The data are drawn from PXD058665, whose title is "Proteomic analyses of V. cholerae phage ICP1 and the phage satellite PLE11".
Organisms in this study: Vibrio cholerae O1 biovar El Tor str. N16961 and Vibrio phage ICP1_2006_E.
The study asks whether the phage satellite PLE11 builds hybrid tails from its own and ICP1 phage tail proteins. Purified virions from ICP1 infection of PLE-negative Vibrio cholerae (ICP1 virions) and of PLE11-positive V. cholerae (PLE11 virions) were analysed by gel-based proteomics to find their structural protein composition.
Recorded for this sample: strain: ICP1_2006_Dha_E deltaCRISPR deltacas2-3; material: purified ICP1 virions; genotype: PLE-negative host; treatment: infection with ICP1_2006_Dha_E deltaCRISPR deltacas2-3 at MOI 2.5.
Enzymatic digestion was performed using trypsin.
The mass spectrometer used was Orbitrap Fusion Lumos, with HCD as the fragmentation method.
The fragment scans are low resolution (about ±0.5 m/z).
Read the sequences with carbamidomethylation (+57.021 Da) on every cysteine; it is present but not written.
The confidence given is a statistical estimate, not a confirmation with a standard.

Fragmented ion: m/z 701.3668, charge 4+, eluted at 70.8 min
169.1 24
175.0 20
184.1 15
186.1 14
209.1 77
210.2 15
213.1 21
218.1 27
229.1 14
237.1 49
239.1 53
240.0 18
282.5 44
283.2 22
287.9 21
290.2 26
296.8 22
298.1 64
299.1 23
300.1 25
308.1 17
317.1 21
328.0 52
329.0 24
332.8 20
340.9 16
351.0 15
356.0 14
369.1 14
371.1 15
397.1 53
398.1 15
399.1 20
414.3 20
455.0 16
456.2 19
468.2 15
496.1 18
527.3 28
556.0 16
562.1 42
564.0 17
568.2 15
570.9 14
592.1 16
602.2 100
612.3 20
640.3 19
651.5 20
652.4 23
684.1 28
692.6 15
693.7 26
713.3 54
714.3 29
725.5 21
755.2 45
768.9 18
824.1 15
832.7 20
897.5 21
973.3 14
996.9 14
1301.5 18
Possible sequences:
  HVAM(ox)HVAASRPEFLTPDDVPAEVVAK	0.90
Modifications: oxidation on M4
Chemical formula: C124H196N34O38S
Calculated mass: 2801.4170 Da
Matched intensity: 27%
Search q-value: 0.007
Source protein: Elongation factor Ts (tsf, Q9KPV3)
Residues the ladder does not order: H1-V2, V6-F13, L14-V19, P20-V23, A25-K26
Assignments:
- 209.1: a2
- 218.1: y2
- 237.1: b2
- 296.8: b5++
- 300.1: y3-NH3
- 308.1: b3
- 317.1: y3
- 399.1: y4-NH3
- 455.0: b4
- 527.3: y5-H2O
- 592.1: b5
- 713.3: y7
- 714.3: y7 M+1
- 725.5: b13++
- 832.7: b15++ or y23+++